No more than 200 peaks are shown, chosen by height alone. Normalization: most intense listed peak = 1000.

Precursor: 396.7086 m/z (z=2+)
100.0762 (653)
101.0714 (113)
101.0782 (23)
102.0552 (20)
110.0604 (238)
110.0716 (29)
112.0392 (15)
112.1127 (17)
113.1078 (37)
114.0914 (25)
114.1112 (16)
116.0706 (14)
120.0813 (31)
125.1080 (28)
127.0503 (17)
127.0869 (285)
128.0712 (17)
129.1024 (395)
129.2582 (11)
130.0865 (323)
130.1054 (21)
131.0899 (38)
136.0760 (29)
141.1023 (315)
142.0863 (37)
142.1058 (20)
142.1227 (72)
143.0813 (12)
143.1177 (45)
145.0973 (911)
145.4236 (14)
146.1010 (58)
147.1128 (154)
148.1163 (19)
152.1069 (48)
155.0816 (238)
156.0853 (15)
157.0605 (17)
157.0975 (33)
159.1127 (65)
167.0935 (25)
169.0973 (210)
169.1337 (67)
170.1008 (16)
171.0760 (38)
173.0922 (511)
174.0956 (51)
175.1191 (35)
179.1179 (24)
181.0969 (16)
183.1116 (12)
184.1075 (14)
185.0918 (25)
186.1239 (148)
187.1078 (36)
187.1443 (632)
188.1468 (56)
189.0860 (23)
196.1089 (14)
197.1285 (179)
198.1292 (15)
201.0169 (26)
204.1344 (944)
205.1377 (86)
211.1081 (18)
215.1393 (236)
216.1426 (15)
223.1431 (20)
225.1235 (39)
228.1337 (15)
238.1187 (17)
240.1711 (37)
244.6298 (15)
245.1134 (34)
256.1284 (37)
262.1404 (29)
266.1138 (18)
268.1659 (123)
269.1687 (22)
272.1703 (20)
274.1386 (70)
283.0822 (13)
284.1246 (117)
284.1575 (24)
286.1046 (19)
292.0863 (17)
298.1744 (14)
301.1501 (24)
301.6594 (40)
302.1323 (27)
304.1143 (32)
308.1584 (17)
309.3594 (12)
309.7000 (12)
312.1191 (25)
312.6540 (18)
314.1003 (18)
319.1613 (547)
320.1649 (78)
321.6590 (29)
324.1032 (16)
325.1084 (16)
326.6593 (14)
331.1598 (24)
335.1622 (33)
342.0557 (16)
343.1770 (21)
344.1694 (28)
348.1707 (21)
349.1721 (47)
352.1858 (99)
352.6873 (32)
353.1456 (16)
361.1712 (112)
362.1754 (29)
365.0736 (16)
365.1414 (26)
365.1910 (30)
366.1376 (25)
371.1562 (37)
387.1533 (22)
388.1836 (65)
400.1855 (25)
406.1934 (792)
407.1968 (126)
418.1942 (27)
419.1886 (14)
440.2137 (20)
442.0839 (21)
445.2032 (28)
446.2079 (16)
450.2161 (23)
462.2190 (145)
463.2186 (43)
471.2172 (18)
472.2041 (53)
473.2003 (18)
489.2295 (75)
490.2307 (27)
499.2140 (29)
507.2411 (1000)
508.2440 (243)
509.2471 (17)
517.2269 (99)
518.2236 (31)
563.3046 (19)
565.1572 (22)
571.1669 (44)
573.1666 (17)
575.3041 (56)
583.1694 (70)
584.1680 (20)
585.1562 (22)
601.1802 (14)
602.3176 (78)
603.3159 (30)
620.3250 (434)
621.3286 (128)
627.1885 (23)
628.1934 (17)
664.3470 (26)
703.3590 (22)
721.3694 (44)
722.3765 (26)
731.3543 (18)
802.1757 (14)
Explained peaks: y1 at 147.1128, y2 at 319.1613, y3 at 406.1934, y4 at 507.2411, y5 at 620.3250, y6 at 721.3694, b2 at 173.0922, y1-H2O at 129.1024, y1-NH3 at 130.0865, y2-H2O at 301.1501, y2-NH3 at 302.1323, y3-H2O at 388.1836, y4-H2O at 489.2295, y5-H2O at 602.3176, y5-H2O^2 at 301.6594, y6-H2O at 703.3590, y6-H2O^2 at 352.1858, b2-H2O at 155.0816, b3-H2O at 268.1659, a2 at 145.0973, int(TS-H2O) at 171.0760, int(TL-CO) at 187.1443, int(TS) at 189.0860, int(TL-H2O) at 197.1285, int(TL) at 215.1393, y1-H2O iso1 at 130.1054, y1-NH3 iso1 at 131.0899, a2 iso1 at 146.1010, y1 iso1 at 148.1163, b2-H2O iso1 at 156.0853, b2 iso1 at 174.0956, int(TL-CO) iso1 at 188.1468, int(TL) iso1 at 216.1426, b3-H2O iso1 at 269.1687, y2 iso1 at 320.1649, y6-H2O^2 iso1 at 352.6873, y3 iso1 at 407.1968, y4-H2O iso1 at 490.2307, y4 iso1 at 508.2440, y4 iso2 at 509.2471, y5-H2O iso1 at 603.3159, y5 iso1 at 621.3286, y6 iso1 at 722.3765
Possible identities:
  ATLTSD(+57.02)K: 0.60
  ATLTSDK(+57.02): 0.10
These differ only in where the modification sits.
Measured neutral mass: 791.403 Da

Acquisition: Proteolysis was carried out with trypsin. Mass spectrometer: Q Exactive HF. Fragmentation method: HCD.